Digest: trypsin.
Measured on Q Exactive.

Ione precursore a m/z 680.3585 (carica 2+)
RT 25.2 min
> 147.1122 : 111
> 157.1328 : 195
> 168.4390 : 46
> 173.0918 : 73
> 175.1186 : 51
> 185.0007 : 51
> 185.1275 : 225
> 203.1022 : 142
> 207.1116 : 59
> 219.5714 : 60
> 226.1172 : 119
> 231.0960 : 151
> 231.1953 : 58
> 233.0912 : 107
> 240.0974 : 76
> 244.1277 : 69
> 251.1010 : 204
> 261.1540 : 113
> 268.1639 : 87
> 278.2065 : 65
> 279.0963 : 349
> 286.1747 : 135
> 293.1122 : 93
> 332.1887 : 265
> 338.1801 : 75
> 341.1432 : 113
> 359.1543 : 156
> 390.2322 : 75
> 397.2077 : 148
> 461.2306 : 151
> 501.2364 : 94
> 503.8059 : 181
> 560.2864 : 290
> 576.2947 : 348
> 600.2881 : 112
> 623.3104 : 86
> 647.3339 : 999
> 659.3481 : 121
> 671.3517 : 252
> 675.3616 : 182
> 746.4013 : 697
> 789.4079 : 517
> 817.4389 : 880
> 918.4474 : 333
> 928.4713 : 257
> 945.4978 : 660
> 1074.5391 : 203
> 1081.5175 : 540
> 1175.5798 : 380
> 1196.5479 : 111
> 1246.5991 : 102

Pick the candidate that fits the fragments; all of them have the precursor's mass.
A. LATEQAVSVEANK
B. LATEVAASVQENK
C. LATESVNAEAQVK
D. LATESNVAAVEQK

A, which is LATEQAVSVEANK. The number of matched b and y ions is 12 for A, 7 for B, 6 for C and 6 for D.

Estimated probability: 99%
Peak labels:
mz,ion
147.1122,y1 +K
261.1540,y2 +N
332.1887,y3 +A
461.2306,y4 +E
647.3339,y6 +SV
746.4013,y7 +V
817.4389,y8 +A
945.4978,y9 +Q
1074.5391,y10 +E
1175.5798,y11 +T
185.1275,b2 +LA
286.1747,b3 +T
244.1277,y2-NH3
928.4713,y9-NH3
268.1639,b3-H2O
397.2077,b4-H2O
157.1328,a2
671.3517,precursor-H2O++
173.0918,int. AT
203.1022,int. TE-CO
231.0960,int. TE
341.1432,int. TEQ-H2O
359.1543,int. TEQ